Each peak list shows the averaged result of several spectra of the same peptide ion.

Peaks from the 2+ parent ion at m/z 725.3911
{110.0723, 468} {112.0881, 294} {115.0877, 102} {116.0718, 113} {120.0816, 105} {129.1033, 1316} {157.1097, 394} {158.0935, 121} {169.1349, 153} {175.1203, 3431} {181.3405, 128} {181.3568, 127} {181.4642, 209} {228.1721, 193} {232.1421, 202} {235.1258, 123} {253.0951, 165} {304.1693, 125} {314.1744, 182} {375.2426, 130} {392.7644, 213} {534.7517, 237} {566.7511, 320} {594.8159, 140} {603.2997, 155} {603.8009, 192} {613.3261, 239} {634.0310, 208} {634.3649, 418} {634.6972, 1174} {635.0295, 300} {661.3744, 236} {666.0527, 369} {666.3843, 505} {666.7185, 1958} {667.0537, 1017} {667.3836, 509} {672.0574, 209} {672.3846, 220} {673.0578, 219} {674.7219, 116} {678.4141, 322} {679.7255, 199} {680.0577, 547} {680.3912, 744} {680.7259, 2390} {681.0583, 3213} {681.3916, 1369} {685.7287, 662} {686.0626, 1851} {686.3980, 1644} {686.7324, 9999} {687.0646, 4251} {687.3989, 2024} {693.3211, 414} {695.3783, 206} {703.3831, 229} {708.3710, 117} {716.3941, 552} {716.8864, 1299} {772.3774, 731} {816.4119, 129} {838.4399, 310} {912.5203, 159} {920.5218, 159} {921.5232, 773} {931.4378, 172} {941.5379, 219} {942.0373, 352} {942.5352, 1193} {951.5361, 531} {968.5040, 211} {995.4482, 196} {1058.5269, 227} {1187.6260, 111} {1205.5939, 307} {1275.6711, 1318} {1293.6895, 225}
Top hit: VKFFRPHFTDR (confident)
Explained intensity: 18%
Source protein: Quinone-dependent D-lactate dehydrogenase (dld, P06149)
Position in protein: 354-364
Organism: Escherichia coli
Order taken from the database: V1-K2, F4-R5, P6-H7, F8-D10
Ion assignments: 175.1203 y1, 1275.6711 b10, 716.8864 precursor-NH3++, 772.3774 y6, 716.3941 precursor-H2O++, 110.0723 H immonium, 157.1097 y1-H2O, 678.4141 b5, 1205.5939 y9-NH3, 112.0881 R-NH3 immonium, 1058.5269 y8-NH3, 228.1721 b2, 603.8009 y9-NH3++ M+1, 912.5203 b7, 603.2997 y9-NH3++, 375.2426 b3, 158.0935 y1-NH3, 120.0816 F immonium

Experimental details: Source organism: Escherichia coli. These are HCD spectra.